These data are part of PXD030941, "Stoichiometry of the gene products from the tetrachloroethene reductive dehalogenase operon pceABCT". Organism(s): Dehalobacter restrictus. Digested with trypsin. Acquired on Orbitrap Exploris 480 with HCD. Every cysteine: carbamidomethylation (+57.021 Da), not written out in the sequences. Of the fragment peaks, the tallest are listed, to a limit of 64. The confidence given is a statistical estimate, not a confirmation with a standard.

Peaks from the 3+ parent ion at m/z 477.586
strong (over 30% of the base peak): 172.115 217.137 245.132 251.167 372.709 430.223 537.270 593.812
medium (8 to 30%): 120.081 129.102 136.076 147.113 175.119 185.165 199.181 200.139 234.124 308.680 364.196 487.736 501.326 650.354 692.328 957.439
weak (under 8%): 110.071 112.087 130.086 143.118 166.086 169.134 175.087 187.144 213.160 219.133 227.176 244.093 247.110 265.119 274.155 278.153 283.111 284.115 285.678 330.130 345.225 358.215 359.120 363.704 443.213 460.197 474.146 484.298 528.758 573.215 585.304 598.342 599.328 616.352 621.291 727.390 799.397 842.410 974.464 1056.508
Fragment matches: y1 +R 175.119, y4 +GIR 501.326, y4^2+ 251.167, y5 +N[+0.9840] 616.352, y5^2+ 308.680, y6^2+ +Q 372.709, y7^2+ +D 430.223, y8 +D 974.464, y8^2+ 487.736, y9^2+ +V 537.270, y10^2+ +I 593.812, y11^2+ +L 650.354, b2 +ML 245.132, b3 +I 358.215, y4-NH3 484.298, y5-NH3 599.328, y6-NH3 727.390, y6-NH3^2+ 364.196, y7-NH3 842.410, y8-NH3 957.439, y9-NH3 1056.508, y9-NH3^2+ 528.758, y10-NH3^2+ 585.304, a2 217.137, internal-IV-CO 185.165, internal-LI-CO 199.181, internal-IV 213.160, internal-LI 227.176, internal-DQ 244.093, internal-VDD 330.130, internal-DDQ 359.120, internal-IVDD 443.213, internal-DDQN[+0.9840] 474.146, R-NH3 immonium 112.087
Top hit: MLIVDDQN[+0.9840]GIRR
Posterior probability: 0.99
Could also be: -
Elemental formula: C59H103N19O20S
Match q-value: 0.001
Protein: Stage 0 sporulation protein A homolog (GQ588_14435, A0A857DLS0)
Protein positions: 4-15
Species: Dehalobacter restrictus
Observed mass: 1429.736 Da
Order taken from the database: G9-R11